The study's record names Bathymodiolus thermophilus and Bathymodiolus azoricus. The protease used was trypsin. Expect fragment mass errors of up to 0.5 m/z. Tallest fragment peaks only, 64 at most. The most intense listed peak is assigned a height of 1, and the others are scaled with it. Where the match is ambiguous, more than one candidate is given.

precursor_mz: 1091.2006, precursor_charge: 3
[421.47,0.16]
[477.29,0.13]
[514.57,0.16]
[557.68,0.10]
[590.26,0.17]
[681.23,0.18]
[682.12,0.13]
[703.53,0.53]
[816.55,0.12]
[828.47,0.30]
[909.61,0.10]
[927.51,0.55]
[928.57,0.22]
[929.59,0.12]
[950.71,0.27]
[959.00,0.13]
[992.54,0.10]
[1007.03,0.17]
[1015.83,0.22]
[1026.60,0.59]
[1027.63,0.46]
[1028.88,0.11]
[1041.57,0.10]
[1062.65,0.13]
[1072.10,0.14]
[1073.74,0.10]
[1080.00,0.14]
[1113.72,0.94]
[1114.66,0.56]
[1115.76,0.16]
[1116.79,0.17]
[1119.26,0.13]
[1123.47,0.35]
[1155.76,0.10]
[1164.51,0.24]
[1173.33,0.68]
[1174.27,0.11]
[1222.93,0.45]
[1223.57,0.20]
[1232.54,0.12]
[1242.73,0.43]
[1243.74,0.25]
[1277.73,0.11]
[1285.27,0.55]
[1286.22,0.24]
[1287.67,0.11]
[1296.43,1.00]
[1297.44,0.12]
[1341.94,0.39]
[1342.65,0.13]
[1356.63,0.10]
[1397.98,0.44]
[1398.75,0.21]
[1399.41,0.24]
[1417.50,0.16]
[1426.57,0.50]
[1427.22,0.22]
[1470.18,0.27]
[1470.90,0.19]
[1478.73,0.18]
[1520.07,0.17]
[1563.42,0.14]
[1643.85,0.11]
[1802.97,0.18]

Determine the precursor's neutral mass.
3270.580 Da = 3 × (m/z − 1.00728).

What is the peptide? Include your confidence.
GYLSPYFVNNQDNMSADLESPLILLNESK
Confidence: near certain

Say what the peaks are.
- 477.29: y(4)
- 590.26: y(5)
- 703.53: y(6)
- 816.55: y(7)
- 929.59: y(8)
- 1026.60: y(9)
- 1113.72: y(10)
- 1242.73: y(11)
- 1470.90: y(13)
- 1173.33: y(21)^2
- 1222.93: y(22)^2
- 1296.43: y(23)^2
- 1426.57: y(25)^2
- 1470.18: y(26)^2
- 681.23: b(6)
- 828.47: b(7)
- 927.51: b(8)
- 1041.57: b(9)
- 1643.85: b(14)
- 959.00: b(17)^2
- 1015.83: b(18)^2
- 1080.00: b(19)^2
- 1123.47: b(20)^2
- 1285.27: b(23)^2
- 1341.94: b(24)^2
- 1397.98: b(25)^2
- 1520.07: b(27)^2
- 1563.42: b(28)^2
- 928.57: b(8) 13C
- 1027.63: y(9) 13C
- 1114.66: y(10) 13C
- 1243.74: y(11) 13C

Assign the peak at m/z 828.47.
The annotation at m/z 828.47 is b(7), which stands for the first 7 residues (GYLSPYF), charge 1+.

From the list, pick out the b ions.
b6, b7, b8, b9, b14, b17, b18, b19, b20, b23, b24, b25, b27 and b28.

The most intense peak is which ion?
The ion y(23)^2 accounts for m/z 1296.43: the last 23 residues (FVNNQDNMSADLESPLILLNESK), charge 2+.